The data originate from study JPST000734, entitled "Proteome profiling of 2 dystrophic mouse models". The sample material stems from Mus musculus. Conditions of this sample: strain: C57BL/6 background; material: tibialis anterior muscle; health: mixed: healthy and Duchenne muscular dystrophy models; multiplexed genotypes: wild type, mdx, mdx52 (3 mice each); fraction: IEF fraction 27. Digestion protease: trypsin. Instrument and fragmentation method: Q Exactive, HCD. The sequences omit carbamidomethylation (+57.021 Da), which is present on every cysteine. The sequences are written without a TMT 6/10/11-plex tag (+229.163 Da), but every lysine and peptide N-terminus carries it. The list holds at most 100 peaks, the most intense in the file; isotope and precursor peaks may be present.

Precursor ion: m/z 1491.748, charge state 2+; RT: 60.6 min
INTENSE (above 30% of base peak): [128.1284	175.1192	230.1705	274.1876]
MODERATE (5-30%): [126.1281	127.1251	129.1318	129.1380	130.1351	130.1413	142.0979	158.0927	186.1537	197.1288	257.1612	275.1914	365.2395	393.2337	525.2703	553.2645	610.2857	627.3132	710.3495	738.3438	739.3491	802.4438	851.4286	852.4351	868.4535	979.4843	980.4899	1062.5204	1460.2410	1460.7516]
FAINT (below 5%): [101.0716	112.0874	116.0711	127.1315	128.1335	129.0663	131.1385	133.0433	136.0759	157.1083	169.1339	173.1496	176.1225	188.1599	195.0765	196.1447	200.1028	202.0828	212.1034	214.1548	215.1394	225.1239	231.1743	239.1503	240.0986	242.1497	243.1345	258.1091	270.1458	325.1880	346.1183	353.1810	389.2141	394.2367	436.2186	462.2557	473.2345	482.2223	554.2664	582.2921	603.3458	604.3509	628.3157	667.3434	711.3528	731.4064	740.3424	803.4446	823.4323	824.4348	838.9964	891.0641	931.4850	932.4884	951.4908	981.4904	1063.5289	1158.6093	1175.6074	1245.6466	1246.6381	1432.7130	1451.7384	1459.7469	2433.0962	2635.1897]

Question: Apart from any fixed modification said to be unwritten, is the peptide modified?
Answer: Yes, record oxidation on M7.

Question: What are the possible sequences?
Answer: YCGQLQM(ox)IQEQISNLEAQITDVR
Confidence: 99%

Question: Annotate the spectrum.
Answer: 101.07 -> Q immonium, 112.09 -> R-NH3 immonium, 126.13 -> reporter, 127.13 -> reporter, 127.13 -> reporter, 128.13 -> reporter, 128.13 -> reporter, 129.13 -> reporter, 129.14 -> reporter, 130.14 -> reporter, 130.14 -> reporter, 131.14 -> reporter, 133.04 -> C(cam) immonium, 136.08 -> Y immonium, 157.11 -> y1-H2O, 158.09 -> y1-NH3, 175.12 -> y1, 176.12 -> y1 M+1, 197.13 -> IT-H2O internal, 200.10 -> AQ internal, 202.08 -> SN internal, 214.15 -> QL-CO internal, 215.14 -> IT internal, 225.12 -> LE-H2O internal, 230.17 -> cleaved tag, 231.17 -> cleaved tag M+1, 240.10 -> QE-H2O internal, 242.15 -> QL internal, 243.13 -> LE internal, 257.16 -> y2-NH3, 258.11 -> QE internal, 274.19 -> y2, 275.19 -> y2 M+1, 346.12 -> CGQ internal, 365.24 -> a1, 389.21 -> y3, 393.23 -> b1, 394.24 -> b1 M+1, 473.23 -> y4-NH3, 525.27 -> a2, 553.26 -> b2, 554.27 -> b2 M+1, 582.29 -> a3, 603.35 -> y5, 610.29 -> b3, 710.35 -> a4, 711.35 -> a4 M+1, 731.41 -> y6, 738.34 -> b4, 739.35 -> b4 M+1, 802.44 -> y7, 803.44 -> y7 M+1, 823.43 -> a5, 824.43 -> a5 M+1, 851.43 -> b5, 852.44 -> b5 M+1, 931.49 -> y8, 932.49 -> y8 M+1, 951.49 -> a6, 979.48 -> b6, 980.49 -> b6 M+1, 981.49 -> b6 M+2, 1062.52 -> b7-CH4SO, 1063.53 -> b7-CH4SO M+1, 1158.61 -> y10, 1175.61 -> b8-CH4SO, 1245.65 -> y11, 1432.71 -> b10-CH4SO, 1459.75 -> prec-CH4SO^2, 1460.24 -> prec-CH4SO^2 M+1, 1460.75 -> prec-CH4SO^2 M+2

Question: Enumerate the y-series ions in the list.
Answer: y1, y2, y3, y5, y6, y7, y8, y10 and y11.

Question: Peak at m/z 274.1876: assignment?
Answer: At m/z 274.1876 the ion is y2, which denotes the last 2 residues (VR), charge 1+.